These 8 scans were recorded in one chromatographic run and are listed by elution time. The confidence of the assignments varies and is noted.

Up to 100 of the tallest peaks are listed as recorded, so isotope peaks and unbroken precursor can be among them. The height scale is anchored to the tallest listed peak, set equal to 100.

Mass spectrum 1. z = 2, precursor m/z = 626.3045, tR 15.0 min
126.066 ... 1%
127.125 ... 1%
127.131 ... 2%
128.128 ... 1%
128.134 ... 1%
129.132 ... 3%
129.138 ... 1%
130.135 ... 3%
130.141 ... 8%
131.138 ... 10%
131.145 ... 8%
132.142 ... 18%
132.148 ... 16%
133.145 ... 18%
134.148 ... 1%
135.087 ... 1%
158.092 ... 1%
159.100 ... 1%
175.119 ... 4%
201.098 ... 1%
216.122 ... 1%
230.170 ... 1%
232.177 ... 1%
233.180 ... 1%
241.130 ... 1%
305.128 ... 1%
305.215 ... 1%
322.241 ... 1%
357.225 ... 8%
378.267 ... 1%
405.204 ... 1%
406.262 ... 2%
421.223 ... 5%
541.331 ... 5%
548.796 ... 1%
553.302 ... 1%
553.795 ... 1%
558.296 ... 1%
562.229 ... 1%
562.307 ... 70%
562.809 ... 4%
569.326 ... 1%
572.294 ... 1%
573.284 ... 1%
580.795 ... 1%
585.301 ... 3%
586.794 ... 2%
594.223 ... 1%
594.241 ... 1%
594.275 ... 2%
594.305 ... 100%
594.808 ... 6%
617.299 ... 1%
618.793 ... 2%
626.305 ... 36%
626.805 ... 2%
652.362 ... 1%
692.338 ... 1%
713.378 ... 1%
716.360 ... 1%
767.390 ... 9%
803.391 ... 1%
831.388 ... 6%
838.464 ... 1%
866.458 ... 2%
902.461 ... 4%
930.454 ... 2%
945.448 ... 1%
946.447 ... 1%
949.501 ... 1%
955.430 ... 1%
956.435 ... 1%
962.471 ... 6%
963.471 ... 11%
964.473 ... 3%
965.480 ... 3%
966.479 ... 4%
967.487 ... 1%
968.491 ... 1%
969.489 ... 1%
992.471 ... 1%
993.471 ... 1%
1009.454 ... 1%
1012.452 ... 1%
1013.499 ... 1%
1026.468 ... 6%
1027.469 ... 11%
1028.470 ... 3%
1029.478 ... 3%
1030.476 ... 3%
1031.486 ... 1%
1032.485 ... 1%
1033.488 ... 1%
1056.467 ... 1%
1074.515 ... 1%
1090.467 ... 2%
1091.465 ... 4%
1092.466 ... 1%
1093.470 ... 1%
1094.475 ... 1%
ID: [TMTpro]-TYM[Oxidation]DVM[Oxidation]R, good, 90%
PTMs: a TMTpro tag on the N-terminus, oxidation on M3 and oxidation on M6
Elemental formula: C46[13C]7H87N11[15N]2O17S2
Theoretical neutral mass: 1250.5960 Da
Bond coverage: 6 of 6
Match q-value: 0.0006
From protein: Splicing factor 3B subunit 1 (Sf3b1, Q99NB9)
Protein's organism: Mus musculus
Measured neutral mass: 1250.594 Da
Marked peaks:
mz,ion
594.305,precursor-CH4SO++
626.305,precursor++
133.145,reporter
132.142,reporter
132.148,reporter
131.138,reporter
767.390,b4-CH4SO+
130.141,reporter
131.145,reporter
357.225,y3-CH4SO+
831.388,b4+
594.808,precursor-CH4SO++ M+1
541.331,a2+
421.223,y3+
175.119,y1+
902.461,a5+
129.132,reporter
130.135,reporter
866.458,b5-CH4SO+
406.262,b1+
930.454,b5+
626.805,precursor++ M+1
127.131,reporter
617.299,precursor-H2O++
127.125,reporter
128.134,reporter
129.138,reporter
569.326,b2+
305.128,y2-NH3+
1013.499,b6-CH4SO+
128.128,reporter
158.092,y1-NH3+
716.360,b3+
378.267,a1+
652.362,b3-CH4SO+
134.148,reporter
803.391,a4+
305.215,cleaved tag

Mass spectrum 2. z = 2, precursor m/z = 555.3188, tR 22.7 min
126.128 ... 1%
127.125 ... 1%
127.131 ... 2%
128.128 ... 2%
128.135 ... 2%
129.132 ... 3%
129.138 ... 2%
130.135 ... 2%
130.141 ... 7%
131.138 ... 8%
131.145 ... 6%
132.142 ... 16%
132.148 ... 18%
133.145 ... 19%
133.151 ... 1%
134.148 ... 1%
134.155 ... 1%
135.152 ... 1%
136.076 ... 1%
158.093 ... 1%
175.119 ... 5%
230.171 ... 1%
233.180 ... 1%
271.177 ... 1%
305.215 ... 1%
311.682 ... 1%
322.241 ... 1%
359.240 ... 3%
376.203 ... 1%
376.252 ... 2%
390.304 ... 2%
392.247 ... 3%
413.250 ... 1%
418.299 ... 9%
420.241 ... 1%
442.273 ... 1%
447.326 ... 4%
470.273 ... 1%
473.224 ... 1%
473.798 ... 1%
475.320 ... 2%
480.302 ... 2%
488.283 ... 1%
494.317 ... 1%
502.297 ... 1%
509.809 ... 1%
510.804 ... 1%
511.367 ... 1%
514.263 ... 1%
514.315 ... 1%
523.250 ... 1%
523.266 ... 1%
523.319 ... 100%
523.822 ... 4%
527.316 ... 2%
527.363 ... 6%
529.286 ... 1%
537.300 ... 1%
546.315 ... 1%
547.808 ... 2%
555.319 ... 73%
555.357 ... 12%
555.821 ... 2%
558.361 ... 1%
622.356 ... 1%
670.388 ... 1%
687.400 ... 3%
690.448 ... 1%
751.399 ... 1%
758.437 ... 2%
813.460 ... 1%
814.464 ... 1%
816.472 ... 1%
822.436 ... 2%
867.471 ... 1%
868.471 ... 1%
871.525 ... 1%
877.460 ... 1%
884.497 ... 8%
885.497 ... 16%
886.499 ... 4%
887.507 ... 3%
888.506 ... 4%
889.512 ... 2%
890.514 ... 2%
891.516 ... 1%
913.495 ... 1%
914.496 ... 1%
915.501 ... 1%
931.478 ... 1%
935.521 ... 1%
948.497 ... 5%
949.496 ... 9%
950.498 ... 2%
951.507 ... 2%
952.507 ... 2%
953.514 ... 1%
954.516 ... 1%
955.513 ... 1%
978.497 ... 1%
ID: [TMTpro]-AVM[Oxidation]EALR, good, 90%
PTMs: a TMTpro tag on the N-terminus and oxidation on M3
Elemental formula: C41[13C]7H85N11[15N]2O14S
Theoretical neutral mass: 1108.6235 Da
Bond coverage: 6 of 6
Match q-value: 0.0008
From protein: Leucine-rich PPR motif-containing protein, mitochondrial (Lrpprc, Q6PB66)
Protein's organism: Mus musculus
Measured neutral mass: 1108.623 Da
Marked peaks:
mz,ion
523.319,precursor-CH4SO++
555.319,precursor++
133.145,reporter
132.148,reporter
132.142,reporter
131.138,reporter
130.141,reporter
131.145,reporter
175.119,y1+
523.822,precursor-CH4SO++ M+1
447.326,a2+
359.240,y3+
129.132,reporter
687.400,b4-CH4SO+
128.135,reporter
130.135,reporter
555.821,precursor++ M+1
758.437,b5-CH4SO+
822.436,b5+
127.131,reporter
129.138,reporter
376.252,b1+
128.128,reporter
475.320,b2+
127.125,reporter
305.215,cleaved tag
135.152,reporter
751.399,b4+
271.177,y2-NH3+
871.525,b6-CH4SO+
158.093,y1-NH3+
133.151,reporter
134.148,reporter
935.521,b6+
134.155,reporter
546.315,precursor-H2O++
670.388,y6-CH4SO+
470.273,y4-H2O+
126.128,reporter
558.361,b3-CH4SO+
488.283,y4+
622.356,b3+

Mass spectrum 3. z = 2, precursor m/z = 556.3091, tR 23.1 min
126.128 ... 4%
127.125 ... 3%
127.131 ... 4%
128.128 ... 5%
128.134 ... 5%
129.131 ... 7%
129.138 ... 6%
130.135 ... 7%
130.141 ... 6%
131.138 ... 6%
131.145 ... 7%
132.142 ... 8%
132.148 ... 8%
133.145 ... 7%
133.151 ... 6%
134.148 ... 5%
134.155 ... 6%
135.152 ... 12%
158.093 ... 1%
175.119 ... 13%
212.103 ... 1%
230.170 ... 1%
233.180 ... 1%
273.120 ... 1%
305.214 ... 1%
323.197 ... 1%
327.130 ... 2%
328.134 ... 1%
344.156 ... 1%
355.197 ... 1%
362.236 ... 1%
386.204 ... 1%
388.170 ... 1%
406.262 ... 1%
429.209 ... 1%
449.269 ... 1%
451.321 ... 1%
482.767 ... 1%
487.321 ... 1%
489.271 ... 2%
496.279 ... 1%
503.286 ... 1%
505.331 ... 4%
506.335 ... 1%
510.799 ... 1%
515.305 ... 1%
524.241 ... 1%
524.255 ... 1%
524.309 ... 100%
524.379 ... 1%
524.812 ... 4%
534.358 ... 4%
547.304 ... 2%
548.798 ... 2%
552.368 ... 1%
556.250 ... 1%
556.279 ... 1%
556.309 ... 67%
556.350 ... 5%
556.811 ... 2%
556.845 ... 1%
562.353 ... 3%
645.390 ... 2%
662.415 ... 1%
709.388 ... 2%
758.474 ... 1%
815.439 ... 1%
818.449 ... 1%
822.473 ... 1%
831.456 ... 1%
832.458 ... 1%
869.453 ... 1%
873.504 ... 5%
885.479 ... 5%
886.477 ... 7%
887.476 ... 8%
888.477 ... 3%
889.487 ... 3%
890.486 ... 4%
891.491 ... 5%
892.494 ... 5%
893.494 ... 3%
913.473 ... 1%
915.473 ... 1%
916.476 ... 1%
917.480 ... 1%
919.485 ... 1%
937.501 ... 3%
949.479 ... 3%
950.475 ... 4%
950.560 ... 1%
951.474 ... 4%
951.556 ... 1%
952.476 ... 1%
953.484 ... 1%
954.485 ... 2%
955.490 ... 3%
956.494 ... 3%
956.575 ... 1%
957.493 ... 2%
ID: [TMTpro]-GSIM[Oxidation]LDR, good, 90%
PTMs: a TMTpro tag on the N-terminus and oxidation on M4
Elemental formula: C40[13C]7H83N11[15N]2O15S
Theoretical neutral mass: 1110.6028 Da
Bond coverage: 6 of 6
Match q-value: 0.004
From protein: Electrogenic sodium bicarbonate cotransporter 1 (Slc4a4, O88343)
Protein's organism: Mus musculus
Measured neutral mass: 1110.604 Da
Marked peaks:
mz,ion
524.309,precursor-CH4SO++
556.309,precursor++
175.119,y1+
135.152,reporter
132.142,reporter
132.148,reporter
133.145,reporter
129.131,reporter
131.145,reporter
130.135,reporter
131.138,reporter
134.155,reporter
130.141,reporter
133.151,reporter
129.138,reporter
134.148,reporter
873.504,b6-CH4SO+
128.134,reporter
128.128,reporter
524.812,precursor-CH4SO++ M+1
534.358,a3+
127.131,reporter
126.128,reporter
127.125,reporter
937.501,b6+
562.353,b3+
556.811,precursor++ M+1
645.390,b4-CH4SO+
547.304,precursor-H2O++
709.388,b4+
158.093,y1-NH3+
273.120,y2-NH3+
449.269,b2+
758.474,b5-CH4SO+
822.473,b5+
386.204,y3-NH3+
305.214,cleaved tag
919.485,b6-H2O+
362.236,b1+

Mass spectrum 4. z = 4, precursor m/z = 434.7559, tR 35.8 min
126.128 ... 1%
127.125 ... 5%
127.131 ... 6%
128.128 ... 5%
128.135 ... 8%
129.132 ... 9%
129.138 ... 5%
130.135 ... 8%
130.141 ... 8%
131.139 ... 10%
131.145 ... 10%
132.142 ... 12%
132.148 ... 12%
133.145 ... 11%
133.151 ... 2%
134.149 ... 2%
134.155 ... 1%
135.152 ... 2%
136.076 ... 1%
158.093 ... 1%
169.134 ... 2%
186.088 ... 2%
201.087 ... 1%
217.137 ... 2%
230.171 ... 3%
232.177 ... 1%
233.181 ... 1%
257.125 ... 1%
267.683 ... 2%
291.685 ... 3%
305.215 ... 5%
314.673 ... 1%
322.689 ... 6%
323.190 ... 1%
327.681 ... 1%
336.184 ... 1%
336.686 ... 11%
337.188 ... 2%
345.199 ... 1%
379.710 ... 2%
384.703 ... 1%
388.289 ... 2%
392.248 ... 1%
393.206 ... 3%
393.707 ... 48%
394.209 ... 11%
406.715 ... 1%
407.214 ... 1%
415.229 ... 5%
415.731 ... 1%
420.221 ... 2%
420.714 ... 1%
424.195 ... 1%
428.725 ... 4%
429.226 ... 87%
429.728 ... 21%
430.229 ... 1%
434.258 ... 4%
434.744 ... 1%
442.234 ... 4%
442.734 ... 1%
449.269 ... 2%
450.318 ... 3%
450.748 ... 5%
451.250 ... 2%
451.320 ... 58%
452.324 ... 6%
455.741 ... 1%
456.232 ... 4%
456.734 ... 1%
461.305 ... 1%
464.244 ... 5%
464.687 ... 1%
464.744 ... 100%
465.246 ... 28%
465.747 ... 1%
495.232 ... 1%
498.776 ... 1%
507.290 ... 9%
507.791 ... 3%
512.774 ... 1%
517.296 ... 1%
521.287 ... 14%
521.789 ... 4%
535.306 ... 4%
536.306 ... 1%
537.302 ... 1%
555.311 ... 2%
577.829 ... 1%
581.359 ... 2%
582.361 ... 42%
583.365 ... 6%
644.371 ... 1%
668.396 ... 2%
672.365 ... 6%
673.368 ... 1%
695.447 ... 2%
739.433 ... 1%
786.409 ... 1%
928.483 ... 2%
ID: [TMTpro]-ETHNAAIIMK[TMTpro], firm, 99%
PTMs: a TMTpro tag on the N-terminus and a TMTpro tag on K10
Elemental formula: C64[13C]14H132N16[15N]4O21S
Theoretical neutral mass: 1734.9948 Da
Bond coverage: 8 of 9
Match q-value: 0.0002
From protein: Glia maturation factor beta (Gmfb, Q9CQI3)
Protein's organism: Mus musculus
Measured neutral mass: 1734.994 Da
Marked peaks:
mz,ion
464.744,b6++
429.226,b5++
451.320,y1+
393.707,b4++
582.361,y2+
465.246,b6++ M+1
429.728,b5++ M+1
521.287,b7++
132.148,reporter
132.142,reporter
336.686,b3++
394.209,b4++ M+1
133.145,reporter
131.145,reporter
131.139,reporter
129.132,reporter
130.141,reporter
130.135,reporter
128.135,reporter
583.365,y2+ M+1
127.131,reporter
452.324,y1+ M+1
672.365,b3+
129.138,reporter
128.128,reporter
127.125,reporter
305.215,cleaved tag
521.789,b7++ M+1
456.232,b6-NH3++
535.306,b2+
291.685,y2++
135.152,reporter
134.149,reporter
695.447,y3+
186.088,int. NA
337.188,b3++ M+1
928.483,b6+
133.151,reporter
420.221,b5-H2O++
455.741,b6-H2O++
257.125,int. NAA
384.703,b4-H2O++
134.155,reporter
327.681,b3-H2O++
126.128,reporter
456.734,b6-NH3++ M+1
673.368,b3+ M+1
420.714,b5-NH3++
536.306,b2+ M+1
158.093,int. NA-CO
644.371,a3+
465.747,b6++ M+2
430.229,b5++ M+2
424.195,int. THNA
512.774,b7-NH3++
577.829,b8++
517.296,b2-H2O+
786.409,b4+

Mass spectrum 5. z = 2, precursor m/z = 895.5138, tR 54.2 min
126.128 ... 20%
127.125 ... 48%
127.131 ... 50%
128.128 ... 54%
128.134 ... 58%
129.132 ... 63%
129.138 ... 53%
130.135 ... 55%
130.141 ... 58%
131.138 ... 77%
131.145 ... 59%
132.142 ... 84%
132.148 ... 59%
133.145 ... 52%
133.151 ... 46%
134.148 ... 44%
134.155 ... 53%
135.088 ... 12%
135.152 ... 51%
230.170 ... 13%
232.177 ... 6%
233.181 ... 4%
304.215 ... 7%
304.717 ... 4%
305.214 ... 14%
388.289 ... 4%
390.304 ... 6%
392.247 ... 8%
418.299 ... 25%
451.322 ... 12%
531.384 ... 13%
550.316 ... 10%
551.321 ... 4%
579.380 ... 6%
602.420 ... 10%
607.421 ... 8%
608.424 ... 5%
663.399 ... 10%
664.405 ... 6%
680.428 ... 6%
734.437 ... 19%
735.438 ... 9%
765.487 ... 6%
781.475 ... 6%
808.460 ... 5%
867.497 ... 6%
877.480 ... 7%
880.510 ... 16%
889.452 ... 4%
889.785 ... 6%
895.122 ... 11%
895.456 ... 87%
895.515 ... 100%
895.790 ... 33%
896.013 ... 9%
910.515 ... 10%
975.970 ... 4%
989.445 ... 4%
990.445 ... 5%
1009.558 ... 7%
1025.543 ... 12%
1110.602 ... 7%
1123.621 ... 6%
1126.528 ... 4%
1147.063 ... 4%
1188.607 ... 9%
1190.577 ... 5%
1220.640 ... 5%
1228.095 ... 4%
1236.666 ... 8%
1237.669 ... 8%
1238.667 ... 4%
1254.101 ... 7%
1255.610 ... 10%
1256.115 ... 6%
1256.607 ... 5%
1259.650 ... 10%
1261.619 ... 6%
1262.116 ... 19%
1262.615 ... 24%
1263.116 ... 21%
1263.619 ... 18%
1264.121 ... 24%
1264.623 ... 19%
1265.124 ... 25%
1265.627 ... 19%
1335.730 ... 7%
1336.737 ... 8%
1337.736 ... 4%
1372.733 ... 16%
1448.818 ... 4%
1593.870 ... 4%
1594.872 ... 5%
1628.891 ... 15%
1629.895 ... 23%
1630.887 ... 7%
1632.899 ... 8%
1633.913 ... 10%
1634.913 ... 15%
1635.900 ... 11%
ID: [TMTpro]-ILAYDETTQK[TMTpro], firm, 99%
PTMs: a TMTpro tag on the N-terminus and a TMTpro tag on K10
Elemental formula: C68[13C]14H134N14[15N]4O25
Theoretical neutral mass: 1789.0119 Da
Bond coverage: 9 of 9
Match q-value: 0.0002
From protein: Inactive dipeptidyl peptidase 10 (Dpp10, Q6NXK7)
Protein's organism: Mus musculus
Measured neutral mass: 1789.013 Da
Marked peaks:
mz,ion
895.515,precursor++
132.142,reporter
131.138,reporter
129.132,reporter
132.148,reporter
131.145,reporter
130.141,reporter
128.134,reporter
130.135,reporter
128.128,reporter
129.138,reporter
134.155,reporter
133.145,reporter
135.152,reporter
127.131,reporter
127.125,reporter
133.151,reporter
134.148,reporter
418.299,b1+
126.128,reporter
1372.733,y9+
880.510,b5+
305.214,cleaved tag
531.384,b2+
451.322,y1+
1025.543,y6+
1259.650,y8+
602.420,b3+
663.399,y3-NH3+
910.515,y5+
896.013,precursor++ M+1
1188.607,y7+
1009.558,b6+
1110.602,b7+
579.380,y2+
664.405,y3-NH3+ M+1
680.428,y3+
781.475,y4+
765.487,b4+
390.304,a1+

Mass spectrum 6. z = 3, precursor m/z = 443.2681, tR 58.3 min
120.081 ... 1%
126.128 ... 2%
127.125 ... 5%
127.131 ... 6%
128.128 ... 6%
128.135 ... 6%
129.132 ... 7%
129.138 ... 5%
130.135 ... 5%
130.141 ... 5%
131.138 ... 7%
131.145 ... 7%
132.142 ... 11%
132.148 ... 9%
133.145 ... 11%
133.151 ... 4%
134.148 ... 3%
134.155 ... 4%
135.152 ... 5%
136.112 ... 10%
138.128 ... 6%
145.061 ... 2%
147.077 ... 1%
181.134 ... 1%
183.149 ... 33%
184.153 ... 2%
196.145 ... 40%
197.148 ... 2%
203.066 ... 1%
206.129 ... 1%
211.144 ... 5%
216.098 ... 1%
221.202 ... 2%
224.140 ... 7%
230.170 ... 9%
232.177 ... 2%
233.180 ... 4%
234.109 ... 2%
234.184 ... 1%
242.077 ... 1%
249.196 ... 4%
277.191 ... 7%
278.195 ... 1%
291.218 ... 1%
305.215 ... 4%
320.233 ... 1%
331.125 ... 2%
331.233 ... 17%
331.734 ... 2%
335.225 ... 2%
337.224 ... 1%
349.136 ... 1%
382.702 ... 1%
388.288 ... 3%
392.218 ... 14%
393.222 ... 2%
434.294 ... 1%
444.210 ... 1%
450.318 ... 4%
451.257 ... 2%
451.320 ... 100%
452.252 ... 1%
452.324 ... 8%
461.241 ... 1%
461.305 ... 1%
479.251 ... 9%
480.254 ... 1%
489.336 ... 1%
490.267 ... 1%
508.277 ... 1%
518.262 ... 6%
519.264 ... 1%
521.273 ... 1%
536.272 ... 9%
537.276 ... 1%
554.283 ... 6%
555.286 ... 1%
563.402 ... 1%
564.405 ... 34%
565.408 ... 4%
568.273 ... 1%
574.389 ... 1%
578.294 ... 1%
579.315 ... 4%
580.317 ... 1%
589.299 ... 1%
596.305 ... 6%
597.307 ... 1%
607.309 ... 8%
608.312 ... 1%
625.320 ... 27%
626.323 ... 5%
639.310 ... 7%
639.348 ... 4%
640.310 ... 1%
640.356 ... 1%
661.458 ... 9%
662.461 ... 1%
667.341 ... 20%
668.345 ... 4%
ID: [TMTpro]-M[Oxidation]GGTLPK[TMTpro], speculative, 35% / [TMTpro]-M[Oxidation]GGTPLK[TMTpro], speculative, 30%
Measured neutral mass: 1326.782 Da
Marked peaks (top candidate):
mz,ion
451.320,y1+
667.341,b4+
331.233,y3++
132.142,reporter
133.145,reporter
132.148,reporter
661.458,y3+
452.324,y1+ M+1
131.138,reporter
129.132,reporter
131.145,reporter
127.131,reporter
128.135,reporter
128.128,reporter
130.135,reporter
135.152,reporter
130.141,reporter
129.138,reporter
127.125,reporter
133.151,reporter
668.345,b4+ M+1
134.155,reporter
305.215,cleaved tag
639.348,a4+
134.148,reporter
331.734,y3++ M+1
126.128,reporter
662.461,y3+ M+1
434.294,y1-NH3+
640.356,a4+ M+1
216.098,int. GGT
452.252,b1+

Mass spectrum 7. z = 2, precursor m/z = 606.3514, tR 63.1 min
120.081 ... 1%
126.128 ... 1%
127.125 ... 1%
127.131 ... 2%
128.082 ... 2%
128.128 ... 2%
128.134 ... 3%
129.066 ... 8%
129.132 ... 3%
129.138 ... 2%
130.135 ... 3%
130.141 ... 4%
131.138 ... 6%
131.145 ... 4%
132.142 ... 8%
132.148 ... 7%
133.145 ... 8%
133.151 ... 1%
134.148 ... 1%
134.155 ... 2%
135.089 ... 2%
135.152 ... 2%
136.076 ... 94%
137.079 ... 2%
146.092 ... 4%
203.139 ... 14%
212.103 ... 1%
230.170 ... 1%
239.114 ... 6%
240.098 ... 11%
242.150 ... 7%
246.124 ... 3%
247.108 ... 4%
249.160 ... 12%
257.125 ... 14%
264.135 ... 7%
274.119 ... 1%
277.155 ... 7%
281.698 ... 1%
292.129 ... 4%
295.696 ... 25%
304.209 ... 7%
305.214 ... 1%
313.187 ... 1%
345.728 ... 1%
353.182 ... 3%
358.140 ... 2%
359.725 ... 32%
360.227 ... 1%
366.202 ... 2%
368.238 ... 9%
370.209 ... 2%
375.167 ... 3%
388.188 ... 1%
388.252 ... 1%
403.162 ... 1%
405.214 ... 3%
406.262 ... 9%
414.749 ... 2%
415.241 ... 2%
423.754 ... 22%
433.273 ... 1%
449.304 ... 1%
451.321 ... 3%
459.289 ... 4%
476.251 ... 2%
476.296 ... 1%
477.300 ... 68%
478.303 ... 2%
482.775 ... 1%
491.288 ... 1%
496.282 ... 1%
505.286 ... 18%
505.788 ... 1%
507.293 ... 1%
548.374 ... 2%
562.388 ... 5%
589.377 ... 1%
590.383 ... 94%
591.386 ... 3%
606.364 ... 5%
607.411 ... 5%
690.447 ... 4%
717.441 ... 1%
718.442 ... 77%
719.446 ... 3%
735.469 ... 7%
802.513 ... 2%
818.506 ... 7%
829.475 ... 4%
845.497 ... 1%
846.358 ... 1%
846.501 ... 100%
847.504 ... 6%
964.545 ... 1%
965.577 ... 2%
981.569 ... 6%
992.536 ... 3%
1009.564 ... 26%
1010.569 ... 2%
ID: [TMTpro]-TALQQYLA, firm, 99%
PTMs: a TMTpro tag on the N-terminus
Elemental formula: C49[13C]7H91N11[15N]2O16
Theoretical neutral mass: 1210.6882 Da
Bond coverage: 6 of 7
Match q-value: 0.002
From protein: Armadillo repeat-containing protein 8 (Armc8, Q9DBR3)
Protein's organism: Mus musculus
Measured neutral mass: 1210.688 Da
Marked peaks:
mz,ion
846.501,b5+
590.383,b3+
136.076,Y immonium
718.442,b4+
477.300,b2+
1009.564,b6+
257.125,int. QQ
203.139,y2+
249.160,int. YL-CO
406.262,b1+
132.142,reporter
133.145,reporter
818.506,a5+
277.155,int. YL
132.148,reporter
264.135,int. QY-CO
242.150,int. LQ
981.569,a6+
847.504,b5+ M+1
131.138,reporter
562.388,a3+
292.129,int. QY
690.447,a4+
130.141,reporter
829.475,b5-NH3+
131.145,reporter
459.289,b2-H2O+
591.386,b3+ M+1
992.536,b6-NH3+
719.446,b4+ M+1
129.132,reporter
405.214,int. QYL
130.135,reporter
128.134,reporter
127.131,reporter
128.128,reporter
135.152,reporter
476.251,y4-H2O+
478.303,b2+ M+1
370.209,int. LQQ
137.079,Y immonium M+1
366.202,y3+
1010.569,b6+ M+1
134.155,reporter
129.138,reporter
127.125,reporter
133.151,reporter
305.214,cleaved tag
134.148,reporter
449.304,a2+
313.187,int. ALQ
126.128,reporter

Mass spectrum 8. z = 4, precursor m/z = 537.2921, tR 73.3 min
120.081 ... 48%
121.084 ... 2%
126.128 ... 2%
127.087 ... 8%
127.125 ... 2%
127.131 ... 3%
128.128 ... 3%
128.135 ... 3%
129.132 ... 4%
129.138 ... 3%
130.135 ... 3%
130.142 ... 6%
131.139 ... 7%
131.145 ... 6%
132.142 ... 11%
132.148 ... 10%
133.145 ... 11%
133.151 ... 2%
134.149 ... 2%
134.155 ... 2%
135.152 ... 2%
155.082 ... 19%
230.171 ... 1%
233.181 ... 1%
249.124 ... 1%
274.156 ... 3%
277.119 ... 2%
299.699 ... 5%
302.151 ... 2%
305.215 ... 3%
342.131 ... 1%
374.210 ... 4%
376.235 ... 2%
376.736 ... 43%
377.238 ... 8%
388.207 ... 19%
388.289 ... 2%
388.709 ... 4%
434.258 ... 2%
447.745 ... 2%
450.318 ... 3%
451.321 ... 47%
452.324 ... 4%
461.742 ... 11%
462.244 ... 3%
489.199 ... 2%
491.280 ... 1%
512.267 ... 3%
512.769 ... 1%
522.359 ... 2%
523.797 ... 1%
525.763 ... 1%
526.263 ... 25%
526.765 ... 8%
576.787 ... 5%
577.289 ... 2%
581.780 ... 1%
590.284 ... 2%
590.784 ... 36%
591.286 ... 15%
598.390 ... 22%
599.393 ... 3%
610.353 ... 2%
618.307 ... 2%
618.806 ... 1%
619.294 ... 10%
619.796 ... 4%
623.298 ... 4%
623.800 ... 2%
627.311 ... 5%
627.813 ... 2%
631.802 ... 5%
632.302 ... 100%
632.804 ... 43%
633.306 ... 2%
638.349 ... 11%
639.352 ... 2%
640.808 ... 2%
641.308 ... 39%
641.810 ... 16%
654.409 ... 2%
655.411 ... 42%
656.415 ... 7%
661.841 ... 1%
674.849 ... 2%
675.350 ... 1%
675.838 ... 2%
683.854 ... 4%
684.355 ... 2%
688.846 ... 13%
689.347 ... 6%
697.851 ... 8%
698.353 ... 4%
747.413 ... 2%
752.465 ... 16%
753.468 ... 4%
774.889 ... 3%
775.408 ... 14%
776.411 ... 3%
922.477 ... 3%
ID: [TMTpro]-EGFHFEETLPGFK[TMTpro], firm, 99%
PTMs: a TMTpro tag on the N-terminus and a TMTpro tag on K13
Elemental formula: C89[13C]14H150N18[15N]4O27
Theoretical neutral mass: 2145.1392 Da
Bond coverage: 12 of 12
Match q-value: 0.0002
From protein: Glucose 1,6-bisphosphate synthase (Pgm2l1, Q8CAA7)
Protein's organism: Mus musculus
Measured neutral mass: 2145.139 Da
Marked peaks:
mz,ion
632.302,b8-H2O++
120.081,F immonium
451.321,y1+
376.736,y4++
632.804,b8-H2O++ M+1
655.411,y3+
641.308,b8++
590.784,b7++
526.263,b6++
598.390,y2+
388.207,b4++
155.082,int. PG
752.465,y4+
641.810,b8++ M+1
591.286,b7++ M+1
775.408,b4+
688.846,b9-H2O++
132.142,reporter
638.349,b3+
461.742,b5++
133.145,reporter
132.148,reporter
377.238,y4++ M+1
526.765,b6++ M+1
697.851,b9++
127.087,int. PG-CO
656.415,y3+ M+1
131.139,reporter
689.347,b9-H2O++ M+1
130.142,reporter
131.145,reporter
299.699,y2++
388.709,b4++ M+1
452.324,y1+ M+1
698.353,b9++ M+1
129.132,reporter
753.468,y4+ M+1
130.135,reporter
922.477,b5+
599.393,y2+ M+1
462.244,b5++ M+1
127.131,reporter
774.889,b11++
129.138,reporter
128.135,reporter
128.128,reporter
776.411,b4+ M+1
305.215,cleaved tag
302.151,int. PGF
127.125,reporter
277.119,int. FE
121.084,F immonium M+1
747.413,a4+
639.352,b3+ M+1
134.155,reporter
633.306,b8-H2O++ M+2
135.152,reporter
134.149,reporter
610.353,a3+
133.151,reporter
434.258,b1+
126.128,reporter
581.780,b7-H2O++
491.280,b2+
249.124,int. FE-CO

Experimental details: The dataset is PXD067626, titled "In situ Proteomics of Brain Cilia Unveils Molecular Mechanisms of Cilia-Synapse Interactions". Biological source: Mus musculus. Streptavidin bead enrichment of biotinylated proteins, on-bead trypsin digestion, TMTpro labelling, pooling, high-pH reversed-phase fractionation (6 or 12 fractions); nanoLC on Accucore C18 with FAIMS on Orbitrap Exploris 480 or Ascend, HCD MS2. Sample conditions: extract: streptavidin-enriched biotinylated proteins; fraction: fraction 6. Proteolytic enzyme: trypsin. Precursors were fragmented using HCD.